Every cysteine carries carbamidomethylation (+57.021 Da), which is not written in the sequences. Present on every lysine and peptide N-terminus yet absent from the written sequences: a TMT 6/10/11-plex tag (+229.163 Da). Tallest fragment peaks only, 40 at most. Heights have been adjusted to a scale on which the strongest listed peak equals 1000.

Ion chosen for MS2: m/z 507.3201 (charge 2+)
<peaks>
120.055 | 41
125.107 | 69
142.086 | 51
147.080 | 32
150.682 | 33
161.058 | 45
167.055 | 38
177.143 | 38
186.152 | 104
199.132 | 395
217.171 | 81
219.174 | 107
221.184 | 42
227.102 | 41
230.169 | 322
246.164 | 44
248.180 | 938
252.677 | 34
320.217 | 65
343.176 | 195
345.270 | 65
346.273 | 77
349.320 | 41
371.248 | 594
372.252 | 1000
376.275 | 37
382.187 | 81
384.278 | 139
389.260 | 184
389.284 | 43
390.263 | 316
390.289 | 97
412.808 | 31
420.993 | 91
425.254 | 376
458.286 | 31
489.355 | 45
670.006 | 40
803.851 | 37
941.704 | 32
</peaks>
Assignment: AALSPLGR [60%]; alternatively another sequence or form [40%]
Measured neutral mass: 1012.626 Da
Marked peaks: 230.169 whole tag | 372.252 b2 | 425.254 y4-NH3

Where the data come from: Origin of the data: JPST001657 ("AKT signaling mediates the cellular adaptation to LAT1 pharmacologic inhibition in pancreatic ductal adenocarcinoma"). The sample material stems from Homo sapiens. Proteins were cut into peptides with trypsin. Instrument: Q Exactive.